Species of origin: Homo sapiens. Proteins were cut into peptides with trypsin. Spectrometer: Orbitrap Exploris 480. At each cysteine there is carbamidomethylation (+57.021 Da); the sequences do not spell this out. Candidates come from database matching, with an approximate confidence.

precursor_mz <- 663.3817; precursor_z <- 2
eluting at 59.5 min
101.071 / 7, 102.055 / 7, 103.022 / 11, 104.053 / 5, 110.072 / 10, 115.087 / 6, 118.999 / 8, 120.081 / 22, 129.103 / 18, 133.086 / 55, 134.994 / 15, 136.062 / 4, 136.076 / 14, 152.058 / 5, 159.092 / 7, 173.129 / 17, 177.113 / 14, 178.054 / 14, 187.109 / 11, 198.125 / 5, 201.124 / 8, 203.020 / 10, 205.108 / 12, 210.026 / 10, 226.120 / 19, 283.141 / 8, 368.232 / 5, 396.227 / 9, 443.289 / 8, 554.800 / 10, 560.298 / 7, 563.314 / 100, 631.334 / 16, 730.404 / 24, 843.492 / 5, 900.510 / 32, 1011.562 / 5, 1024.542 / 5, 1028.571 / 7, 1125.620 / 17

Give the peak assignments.
560.298 (y4), 631.334 (y5 +A), 730.404 (y6 +V), 843.492 (y7 +I), 900.510 (y8 +G), 1028.571 (y9 +Q), 1125.620 (y10 +P), 563.314 (y10²⁺), 201.124 (b2 +SI), 554.800 (y10-NH3²⁺), 173.129 (a2), 198.125 (PQ-CO internal), 226.120 (PQ internal), 283.141 (PQG internal), 396.227 (IPQG internal), 101.071 (Q immonium), 159.092 (W immonium)

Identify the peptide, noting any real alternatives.
SIPQGIVAAWRQ [high]

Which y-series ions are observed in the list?
y4, y5, y6, y7, y8, y9 and y10.